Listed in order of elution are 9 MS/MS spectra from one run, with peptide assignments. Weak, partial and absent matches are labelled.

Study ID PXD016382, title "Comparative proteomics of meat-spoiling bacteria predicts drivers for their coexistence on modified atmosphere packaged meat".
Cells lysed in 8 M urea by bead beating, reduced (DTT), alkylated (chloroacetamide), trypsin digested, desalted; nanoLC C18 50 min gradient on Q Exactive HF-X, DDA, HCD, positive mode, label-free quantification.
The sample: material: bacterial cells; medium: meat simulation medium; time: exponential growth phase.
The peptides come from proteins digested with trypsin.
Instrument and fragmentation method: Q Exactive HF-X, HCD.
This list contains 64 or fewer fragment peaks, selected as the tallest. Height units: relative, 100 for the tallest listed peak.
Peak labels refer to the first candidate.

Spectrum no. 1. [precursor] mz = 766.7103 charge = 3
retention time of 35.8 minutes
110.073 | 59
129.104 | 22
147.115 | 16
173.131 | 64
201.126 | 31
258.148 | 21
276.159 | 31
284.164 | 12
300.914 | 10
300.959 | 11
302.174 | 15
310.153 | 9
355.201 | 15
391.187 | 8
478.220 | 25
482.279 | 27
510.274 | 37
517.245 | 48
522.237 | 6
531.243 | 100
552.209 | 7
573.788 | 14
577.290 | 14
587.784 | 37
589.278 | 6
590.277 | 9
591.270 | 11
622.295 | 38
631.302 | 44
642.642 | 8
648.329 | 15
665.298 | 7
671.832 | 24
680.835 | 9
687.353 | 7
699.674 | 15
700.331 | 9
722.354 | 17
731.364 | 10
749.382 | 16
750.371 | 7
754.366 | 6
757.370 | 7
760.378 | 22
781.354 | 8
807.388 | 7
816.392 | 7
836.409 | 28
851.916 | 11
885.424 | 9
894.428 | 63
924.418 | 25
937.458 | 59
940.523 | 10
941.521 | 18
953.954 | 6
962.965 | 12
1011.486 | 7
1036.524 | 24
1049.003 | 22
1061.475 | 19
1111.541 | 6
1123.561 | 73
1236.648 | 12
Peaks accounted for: 147.115 is y1+ +K; 276.159 is y2+ +E; 391.187 is y3+ +D; 478.220 is y4+ +S; 577.290 is y5+ +V; 648.329 is y6+ +A; 749.382 is y7+ +T; 836.409 is y8+ +S; 937.458 is y9+ +T; 1036.524 is y10+ +V; 1123.561 is y11+ +S; 1236.648 is y12+ +L; 687.353 is y13++ +H; 894.428 is y17++; 962.965 is y18++ +H; 1049.003 is y20++ +TA; 699.674 is y20+++; 201.126 is b2+ +SI; 302.174 is b3+ +T; 510.274 is b5+ +AH; 722.354 is b7+ +PD; 924.418 is b9+ +SD; 1061.475 is b10+ +H; 531.243 is b10++; 587.784 is b11++ +L; 631.302 is b12++ +S; 680.835 is b13++ +V; 731.364 is b14++ +T; 1011.486 is b20++; 129.104 is y1-H2O+; 258.148 is y2-H2O+; 885.424 is y17-H2O++; 284.164 is b3-H2O+; 355.201 is b4-H2O+; 522.237 is b10-H2O++; 622.295 is b12-H2O++; 671.832 is b13-H2O++; 816.392 is b16-H2O++; 851.916 is b17-H2O++; 173.131 is a2+; 482.279 is a5+; 760.378 is prec-H2O+++; 310.153 is internal TAH; 552.209 is internal PDSDH; 665.298 is internal PDSDHL; 110.073 is imm(H)
Matches:
  SITAHPDSDHLSVTSTAVSDEK via the M+1 peak - 0.99

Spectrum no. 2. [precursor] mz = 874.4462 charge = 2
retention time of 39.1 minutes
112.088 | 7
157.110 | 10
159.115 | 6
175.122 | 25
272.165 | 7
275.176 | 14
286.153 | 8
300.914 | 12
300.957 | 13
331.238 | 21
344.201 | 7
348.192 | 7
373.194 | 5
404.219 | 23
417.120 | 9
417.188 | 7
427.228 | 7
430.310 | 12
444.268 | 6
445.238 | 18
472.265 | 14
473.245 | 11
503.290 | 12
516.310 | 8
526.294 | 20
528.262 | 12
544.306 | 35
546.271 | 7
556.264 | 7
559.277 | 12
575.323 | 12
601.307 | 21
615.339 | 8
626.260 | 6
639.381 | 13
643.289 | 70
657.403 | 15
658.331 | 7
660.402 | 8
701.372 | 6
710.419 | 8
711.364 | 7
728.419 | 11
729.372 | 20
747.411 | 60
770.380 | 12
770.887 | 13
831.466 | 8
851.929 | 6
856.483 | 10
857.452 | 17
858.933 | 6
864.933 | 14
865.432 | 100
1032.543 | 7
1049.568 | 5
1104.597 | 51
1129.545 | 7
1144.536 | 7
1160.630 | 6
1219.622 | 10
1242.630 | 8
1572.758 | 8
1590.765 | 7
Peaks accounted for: 175.122 is y1+ +R; 1104.597 is y10+; 1219.622 is y11+ +D; 1590.765 is y14+ +NQE; 528.262 is b4+; 643.289 is b5+ +D; 1129.545 is b10+; 1242.630 is b11+ +L; 1572.758 is b14+ +AMQ; 157.110 is y1-H2O+; 286.153 is y2-NH3+; 417.188 is y3-NH3+; 601.307 is y5-NH3+; 626.260 is b5-NH3+; 556.264 is b10-H2O++; 864.933 is prec-H2O++; 865.432 is prec-NH3++; 112.088 is imm(R-NH3)
Matches:
  RNQEDASQSILAMQR via the M+1 peak - 0.85

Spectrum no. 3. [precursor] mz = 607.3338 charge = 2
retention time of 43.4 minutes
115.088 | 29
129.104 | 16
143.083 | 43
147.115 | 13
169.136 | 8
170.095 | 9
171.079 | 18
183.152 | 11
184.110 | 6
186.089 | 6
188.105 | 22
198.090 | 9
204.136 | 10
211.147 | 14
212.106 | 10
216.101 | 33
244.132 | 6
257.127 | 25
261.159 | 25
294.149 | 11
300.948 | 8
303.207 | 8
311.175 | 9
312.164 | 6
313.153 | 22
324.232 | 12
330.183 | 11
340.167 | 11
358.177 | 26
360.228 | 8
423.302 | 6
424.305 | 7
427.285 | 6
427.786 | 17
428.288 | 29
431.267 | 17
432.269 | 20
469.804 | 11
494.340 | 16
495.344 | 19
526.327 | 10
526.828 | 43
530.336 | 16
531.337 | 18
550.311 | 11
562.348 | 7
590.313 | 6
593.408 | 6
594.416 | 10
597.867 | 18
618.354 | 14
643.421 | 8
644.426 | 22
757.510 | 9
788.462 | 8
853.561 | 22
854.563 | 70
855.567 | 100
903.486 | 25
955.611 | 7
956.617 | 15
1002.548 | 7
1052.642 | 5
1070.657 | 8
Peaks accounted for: 147.115 is y1+ +K; 204.136 is y2+ +G; 303.207 is y3+ +V; 618.354 is y6+ +SVE; 788.462 is y8+ +GI; 903.486 is y9+ +D; 550.311 is y11++ +PV; 212.106 is b2+ +NP; 311.175 is b3+ +V; 129.104 is y1-H2O+; 294.149 is b3-NH3+; 184.110 is a2+
Matches:
  NPVDGISVEVGK - 0.90

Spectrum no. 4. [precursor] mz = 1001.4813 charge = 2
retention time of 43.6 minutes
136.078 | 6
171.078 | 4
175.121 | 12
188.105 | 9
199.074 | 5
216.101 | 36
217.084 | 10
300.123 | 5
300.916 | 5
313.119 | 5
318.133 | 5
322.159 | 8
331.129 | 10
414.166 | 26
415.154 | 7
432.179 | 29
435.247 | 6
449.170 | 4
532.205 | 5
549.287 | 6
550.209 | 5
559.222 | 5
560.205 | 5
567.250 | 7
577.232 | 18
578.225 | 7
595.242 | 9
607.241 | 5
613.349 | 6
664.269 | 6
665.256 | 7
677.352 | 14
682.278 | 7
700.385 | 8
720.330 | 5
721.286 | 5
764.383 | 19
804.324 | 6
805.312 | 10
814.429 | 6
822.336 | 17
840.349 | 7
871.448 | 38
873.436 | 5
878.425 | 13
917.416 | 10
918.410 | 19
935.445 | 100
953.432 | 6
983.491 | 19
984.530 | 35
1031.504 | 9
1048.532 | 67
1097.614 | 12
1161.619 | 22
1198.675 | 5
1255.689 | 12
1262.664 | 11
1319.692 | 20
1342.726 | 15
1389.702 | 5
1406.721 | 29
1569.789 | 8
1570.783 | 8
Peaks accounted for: 175.121 is y1+ +R; 322.159 is y2+ +M(+15.99); 435.247 is y3+ +L; 549.287 is y4+ +N; 677.352 is y6+ +GA; 764.383 is y7+ +S; 878.425 is y8+ +N; 935.445 is y9+ +G; 1048.532 is y10+ +I; 1161.619 is y11+ +I; 1262.664 is y12+ +T; 1319.692 is y13+ +G; 1406.721 is y14+ +S; 1569.789 is y15+ +Y; 216.101 is b2+ +NT; 331.129 is b3+ +D; 432.179 is b4+ +T; 595.242 is b5+ +Y; 682.278 is b6+ +S; 840.349 is b8+ +GT; 953.432 is b9+ +I; 613.349 is y6-CH4SO+; 700.385 is y7-CH4SO+; 814.429 is y8-CH4SO+; 871.448 is y9-CH4SO+; 984.530 is y10-CH4SO+; 1031.504 is y10-NH3+; 1097.614 is y11-CH4SO+; 1198.675 is y12-CH4SO+; 1255.689 is y13-CH4SO+; 1342.726 is y14-CH4SO+; 1389.702 is y14-NH3+; 199.074 is b2-NH3+; 313.119 is b3-H2O+; 414.166 is b4-H2O+; 415.154 is b4-NH3+; 577.232 is b5-H2O+; 664.269 is b6-H2O+; 665.256 is b6-NH3+; 721.286 is b7-H2O+; 822.336 is b8-H2O+; 188.105 is a2+; 567.250 is a5+; 217.084 is internal TD; 300.123 is internal TDT-H2O; 318.133 is internal TDT; 136.078 is imm(Y); 1570.783 is y15+ M+1
Matches:
  NTDTYSGTIIGNSGANLM(+15.99)R via the M+1 peak - 0.99

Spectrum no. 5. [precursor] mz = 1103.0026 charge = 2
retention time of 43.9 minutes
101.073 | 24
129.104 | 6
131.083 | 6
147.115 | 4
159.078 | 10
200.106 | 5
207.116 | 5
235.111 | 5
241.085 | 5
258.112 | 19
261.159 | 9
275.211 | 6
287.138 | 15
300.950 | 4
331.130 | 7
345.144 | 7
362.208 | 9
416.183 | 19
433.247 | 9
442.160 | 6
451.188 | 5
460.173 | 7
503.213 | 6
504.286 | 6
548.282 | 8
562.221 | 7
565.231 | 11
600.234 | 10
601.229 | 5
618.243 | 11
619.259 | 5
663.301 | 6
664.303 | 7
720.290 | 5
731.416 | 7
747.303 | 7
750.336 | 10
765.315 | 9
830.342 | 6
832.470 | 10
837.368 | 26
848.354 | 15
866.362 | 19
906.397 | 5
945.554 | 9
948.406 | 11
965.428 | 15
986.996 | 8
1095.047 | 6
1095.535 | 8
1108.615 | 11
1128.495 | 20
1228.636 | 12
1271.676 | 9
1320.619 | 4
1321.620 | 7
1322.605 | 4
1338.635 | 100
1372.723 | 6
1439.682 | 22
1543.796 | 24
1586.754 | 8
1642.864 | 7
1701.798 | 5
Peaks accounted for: 147.115 is y1+ +K; 261.159 is y2+ +N; 362.208 is y3+ +T; 433.247 is y4+ +A; 663.301 is y6+ +DD; 750.336 is y7+ +S; 837.368 is y8+ +S; 965.428 is y9+ +Q; 1128.495 is y10+ +Y; 1338.635 is y12+ +PL; 1439.682 is y13+ +T; 1586.754 is y14+ +F; 159.078 is b2+ +SA; 287.138 is b3+ +Q; 416.183 is b4+ +E; 503.213 is b5+ +S; 618.243 is b6+ +D; 765.315 is b7+ +F; 866.362 is b8+ +T; 129.104 is y1-H2O+; 948.406 is y9-NH3+; 1320.619 is y12-H2O+; 600.234 is b6-H2O+; 747.303 is b7-H2O+; 848.354 is b8-H2O+; 131.083 is a2+; 200.106 is internal AQ; 258.112 is internal QE; 345.144 is internal QES; 451.188 is internal SDFT; 460.173 is internal QESD; 101.073 is imm(Q); 664.303 is y6+ M+1; 1321.620 is y12-H2O+ M+1
Matches:
  SAQESDFTPLYQSSDDATNK via the M+1 peak - 0.99

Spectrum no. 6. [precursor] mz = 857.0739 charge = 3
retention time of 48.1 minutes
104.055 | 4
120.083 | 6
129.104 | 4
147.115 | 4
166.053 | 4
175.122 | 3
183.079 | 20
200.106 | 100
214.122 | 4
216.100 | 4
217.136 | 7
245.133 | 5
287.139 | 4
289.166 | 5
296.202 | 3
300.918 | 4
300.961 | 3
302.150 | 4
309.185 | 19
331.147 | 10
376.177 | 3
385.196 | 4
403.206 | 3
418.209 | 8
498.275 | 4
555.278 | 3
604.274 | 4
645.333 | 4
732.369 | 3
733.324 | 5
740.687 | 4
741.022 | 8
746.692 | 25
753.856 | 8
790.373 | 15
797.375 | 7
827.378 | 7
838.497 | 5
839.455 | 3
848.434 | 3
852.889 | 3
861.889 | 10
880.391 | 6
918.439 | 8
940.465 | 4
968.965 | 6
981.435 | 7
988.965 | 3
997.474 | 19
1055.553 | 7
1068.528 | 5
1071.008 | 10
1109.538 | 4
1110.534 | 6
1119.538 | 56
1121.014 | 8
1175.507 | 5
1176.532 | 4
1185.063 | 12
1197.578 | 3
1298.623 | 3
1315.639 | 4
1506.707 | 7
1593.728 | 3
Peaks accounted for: 175.122 is y1+ +R; 289.166 is y2+ +N; 418.209 is y3+ +E; 604.274 is y5+ +AD; 733.324 is y6+ +E; 880.391 is y7+ +F; 981.435 is y8+ +T; 1109.538 is y9+ +K; 555.278 is y9++; 1506.707 is y13+; 753.856 is y13++; 1593.728 is y14+ +S; 797.375 is y14++; 861.889 is y15++ +E; 968.965 is y17++ +TI; 997.474 is y18++ +G; 1071.008 is y19++ +F; 1119.538 is y20++ +P; 746.692 is y20+++; 1185.063 is y21++ +M; 790.373 is y21+++; 200.106 is b2+ +AQ; 331.147 is b3+ +M; 918.439 is b17++; 852.889 is y15-H2O++; 988.965 is y18-NH3++; 1110.534 is y20-H2O++; 1176.532 is y21-NH3++; 183.079 is b2-NH3+; 217.136 is internal PF-CO; 245.133 is internal PF; 376.177 is internal MPF; 403.206 is internal PFGT; 645.333 is internal PFGTIE; 104.055 is imm(M); 120.083 is imm(F)
Matches:
  AQMPFGTIESPANDKTFEADENR via the M+1 peak - 0.99

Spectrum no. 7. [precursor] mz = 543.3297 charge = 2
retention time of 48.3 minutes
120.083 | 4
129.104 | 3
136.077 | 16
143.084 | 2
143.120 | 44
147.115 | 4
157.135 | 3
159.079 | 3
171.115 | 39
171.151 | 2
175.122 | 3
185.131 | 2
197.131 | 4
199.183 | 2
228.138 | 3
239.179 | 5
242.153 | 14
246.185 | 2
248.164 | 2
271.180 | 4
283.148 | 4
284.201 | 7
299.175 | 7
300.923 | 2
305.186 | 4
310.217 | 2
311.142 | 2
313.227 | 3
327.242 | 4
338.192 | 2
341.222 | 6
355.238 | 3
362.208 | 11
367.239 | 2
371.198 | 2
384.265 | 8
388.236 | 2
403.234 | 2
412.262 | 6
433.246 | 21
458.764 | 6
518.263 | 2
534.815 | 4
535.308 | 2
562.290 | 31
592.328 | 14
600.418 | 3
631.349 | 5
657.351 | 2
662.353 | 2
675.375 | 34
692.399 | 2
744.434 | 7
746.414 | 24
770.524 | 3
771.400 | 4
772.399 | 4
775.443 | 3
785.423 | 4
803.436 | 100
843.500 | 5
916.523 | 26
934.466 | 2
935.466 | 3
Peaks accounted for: 175.122 is y1+ +R; 403.234 is y3+ +VE; 518.263 is y4+ +D; 631.349 is y5+ +I; 744.434 is y6+ +I; 843.500 is y7+ +V; 143.084 is b2+ +AA; 242.153 is b3+ +V; 341.222 is b4+ +V; 313.227 is a4+
Matches:
  AAVVIIDVER via the M+1 peak - 0.90

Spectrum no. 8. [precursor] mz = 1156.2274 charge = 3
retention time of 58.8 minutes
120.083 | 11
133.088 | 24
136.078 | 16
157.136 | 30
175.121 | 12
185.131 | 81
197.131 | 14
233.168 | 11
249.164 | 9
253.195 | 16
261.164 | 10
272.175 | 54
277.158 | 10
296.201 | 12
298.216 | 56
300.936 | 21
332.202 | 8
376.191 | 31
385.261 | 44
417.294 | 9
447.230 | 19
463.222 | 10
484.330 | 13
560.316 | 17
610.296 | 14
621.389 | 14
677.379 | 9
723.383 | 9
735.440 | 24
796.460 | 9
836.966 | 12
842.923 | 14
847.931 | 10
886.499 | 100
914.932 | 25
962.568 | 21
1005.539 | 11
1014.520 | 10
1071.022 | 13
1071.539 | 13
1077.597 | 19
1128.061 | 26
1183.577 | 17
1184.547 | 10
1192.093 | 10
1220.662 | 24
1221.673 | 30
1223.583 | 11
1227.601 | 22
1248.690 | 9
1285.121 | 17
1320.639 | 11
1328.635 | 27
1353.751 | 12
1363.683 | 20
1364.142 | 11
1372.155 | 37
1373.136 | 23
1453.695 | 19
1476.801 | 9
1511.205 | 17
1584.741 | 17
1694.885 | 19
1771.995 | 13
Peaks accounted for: 175.121 is y1+ +R; 272.175 is y2+ +P; 385.261 is y3+ +L; 484.330 is y4+ +V; 621.389 is y5+ +H; 735.440 is y6+ +N; 962.568 is y8+ +QV; 1077.597 is y9+ +D; 1353.751 is y11+ +YI; 677.379 is y11++; 842.923 is y14++ +SED; 1071.022 is y18++; 1128.061 is y19++ +N; 1192.093 is y20++ +Q; 1227.601 is y21++ +A; 1285.121 is y22++ +D; 1328.635 is y23++ +S; 1372.155 is y24++ +S; 1453.695 is y25++ +Y; 1511.205 is y26++ +D; 1584.741 is y27++ +F; 185.131 is b2+ +IA; 298.216 is b3+ +I; 560.316 is b5+ +FD; 723.383 is b6+ +Y; 1183.577 is y20-NH3++; 157.136 is a2+; 233.168 is internal IF-CO; 249.164 is internal YI-CO; 261.164 is internal IF; 277.158 is internal YI; 332.202 is internal AIF; 376.191 is internal IFD; 447.230 is internal AIFD; 120.083 is imm(F); 136.078 is imm(Y)
Matches:
  IAIFDYSSDAQNNNDLSEDYIDQVNHVLPR via the M+1 peak - 0.99

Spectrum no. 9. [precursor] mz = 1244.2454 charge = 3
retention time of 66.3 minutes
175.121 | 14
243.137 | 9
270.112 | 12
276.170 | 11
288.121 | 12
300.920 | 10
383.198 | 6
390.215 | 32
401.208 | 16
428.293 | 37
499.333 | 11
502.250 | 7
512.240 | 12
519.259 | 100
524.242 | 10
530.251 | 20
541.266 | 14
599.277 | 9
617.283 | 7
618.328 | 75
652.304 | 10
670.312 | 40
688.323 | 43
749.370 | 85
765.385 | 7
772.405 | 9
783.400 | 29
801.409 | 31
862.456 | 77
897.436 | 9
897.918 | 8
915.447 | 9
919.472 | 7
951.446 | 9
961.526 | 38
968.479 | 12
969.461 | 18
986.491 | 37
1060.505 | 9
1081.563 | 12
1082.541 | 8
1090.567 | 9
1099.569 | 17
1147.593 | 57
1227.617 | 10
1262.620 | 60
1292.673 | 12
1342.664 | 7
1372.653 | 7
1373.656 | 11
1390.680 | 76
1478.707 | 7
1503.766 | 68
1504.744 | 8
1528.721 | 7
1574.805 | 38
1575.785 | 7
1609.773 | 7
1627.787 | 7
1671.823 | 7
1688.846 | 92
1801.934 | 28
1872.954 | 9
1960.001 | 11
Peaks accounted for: 428.293 is y4+; 499.333 is y5+ +A; 1060.505 is y10+; 1478.707 is b12+; 897.918 is b15++ +MQG; 617.283 is b10-NH3++
Matches:
  ETVEVYTHYQQ(+0.98)VMQGISDAEDMLDDAEMAPLAK via the M+2 peak - 0.20
  ETVEVYTHYQ(+0.98)QVMQGISDAEDMLDDAEMAPLAK via the M+2 peak - 0.15
  ETVEVYTHYQQVMQ(+0.98)GISDAEDMLDDAEMAPLAK via the M+2 peak - 0.10
  ETVEVYTHYQQVMQGISDAEDMLDDAEMAPLAK via the M+3 peak - 0.10
The 1 Da shift has two readings: isotope or deamidation.